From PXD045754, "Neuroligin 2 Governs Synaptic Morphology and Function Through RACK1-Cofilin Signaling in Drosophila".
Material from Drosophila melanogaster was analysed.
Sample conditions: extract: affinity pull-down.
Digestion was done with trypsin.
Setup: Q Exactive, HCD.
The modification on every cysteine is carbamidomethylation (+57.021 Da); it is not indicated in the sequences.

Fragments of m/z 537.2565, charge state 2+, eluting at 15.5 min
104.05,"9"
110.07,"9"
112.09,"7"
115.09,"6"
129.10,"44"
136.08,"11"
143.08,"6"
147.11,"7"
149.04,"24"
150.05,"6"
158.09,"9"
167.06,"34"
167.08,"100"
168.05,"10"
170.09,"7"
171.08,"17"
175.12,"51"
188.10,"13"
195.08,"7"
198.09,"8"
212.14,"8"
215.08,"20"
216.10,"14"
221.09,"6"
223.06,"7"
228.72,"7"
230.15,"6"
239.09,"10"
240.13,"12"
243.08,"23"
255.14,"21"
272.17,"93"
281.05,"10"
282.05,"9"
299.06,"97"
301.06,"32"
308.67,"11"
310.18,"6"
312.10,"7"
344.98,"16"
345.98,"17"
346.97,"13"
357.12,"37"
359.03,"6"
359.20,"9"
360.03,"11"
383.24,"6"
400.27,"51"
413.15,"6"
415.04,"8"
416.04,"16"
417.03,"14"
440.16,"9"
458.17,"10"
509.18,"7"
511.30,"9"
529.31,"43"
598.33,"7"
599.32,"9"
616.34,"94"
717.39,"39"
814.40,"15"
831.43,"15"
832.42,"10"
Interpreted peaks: 616.34 y(5); 272.17 y(2); 175.12 y(1); 400.27 y(3); 529.31 y(4); 717.39 y(6); 357.12 b(3); 243.08 b(2); 255.14 y(2)-NH3; 215.08 a(2); 831.43 y(7); 814.40 y(7)-NH3; 216.10 int(NT); 188.10 int(NT-CO); 308.67 y(5) 2+; 458.17 b(4); 599.32 y(5)-NH3; 440.16 b(4)-H2O; 359.20 y(6) 2+; 158.09 y(1)-NH3; 511.30 y(4)-H2O; 104.05 imm M; 198.09 int(NT-H2O); 112.09 imm R-NH3; 598.33 y(5)-H2O; 383.24 y(3)-NH3
Candidate: [Gln->pyro-Glu]-QMNTSEKPR (99%)
PTMs: cyclisation to pyroglutamate on the N-terminus; Formula: C43H72N14O16S; Calculated mass: 1072.4971 Da; Mass error: +1.2 ppm; Share of listed intensity explained: 50%